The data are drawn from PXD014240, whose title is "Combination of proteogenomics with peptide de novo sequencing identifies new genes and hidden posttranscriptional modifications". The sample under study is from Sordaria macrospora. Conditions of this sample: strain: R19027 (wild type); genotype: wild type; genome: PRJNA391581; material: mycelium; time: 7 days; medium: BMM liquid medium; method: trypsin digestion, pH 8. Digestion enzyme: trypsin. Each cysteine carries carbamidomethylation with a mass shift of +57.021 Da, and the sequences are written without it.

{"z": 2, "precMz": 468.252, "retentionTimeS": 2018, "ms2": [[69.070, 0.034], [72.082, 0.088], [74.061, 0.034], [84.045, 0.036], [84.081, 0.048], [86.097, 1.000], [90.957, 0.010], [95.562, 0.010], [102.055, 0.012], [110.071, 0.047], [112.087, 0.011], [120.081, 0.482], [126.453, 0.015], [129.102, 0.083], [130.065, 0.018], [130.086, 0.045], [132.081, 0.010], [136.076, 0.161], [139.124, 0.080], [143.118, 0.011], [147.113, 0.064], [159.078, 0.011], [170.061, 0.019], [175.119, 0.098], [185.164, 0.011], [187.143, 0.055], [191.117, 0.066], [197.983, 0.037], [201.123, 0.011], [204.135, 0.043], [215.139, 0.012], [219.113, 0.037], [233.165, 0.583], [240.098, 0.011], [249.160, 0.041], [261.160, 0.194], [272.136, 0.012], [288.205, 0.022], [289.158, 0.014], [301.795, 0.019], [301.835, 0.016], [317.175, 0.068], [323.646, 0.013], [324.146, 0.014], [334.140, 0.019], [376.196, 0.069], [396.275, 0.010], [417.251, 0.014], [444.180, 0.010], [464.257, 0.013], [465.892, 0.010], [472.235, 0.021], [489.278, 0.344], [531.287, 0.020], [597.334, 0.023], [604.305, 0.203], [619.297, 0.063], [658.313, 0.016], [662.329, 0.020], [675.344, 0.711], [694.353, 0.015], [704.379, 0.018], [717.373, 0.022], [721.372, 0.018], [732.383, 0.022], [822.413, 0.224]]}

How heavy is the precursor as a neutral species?
By the relation M = (m/z − 1.00728) × 2, M is 934.489 Da.

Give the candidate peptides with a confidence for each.
IFADLSNR, confident, 99%

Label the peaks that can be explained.
86.10 is Imm-L/I, 112.09 is Imm-R-NH3, 120.08 is Imm-F, 175.12 is y1, 191.12 is FA-CO internal, 201.12 is LS internal, 219.11 is FA internal, 233.17 is a2, 261.16 is b2, 272.14 is y2-NH3, 289.16 is y2, 334.14 is FAD internal, 376.20 is y3, 489.28 is y4, 604.31 is y5, 658.31 is y6-NH3, 675.34 is y6, 822.41 is y7

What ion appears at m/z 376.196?
At m/z 376.196: y3, corresponding to the last 3 residues (SNR), charge 1+.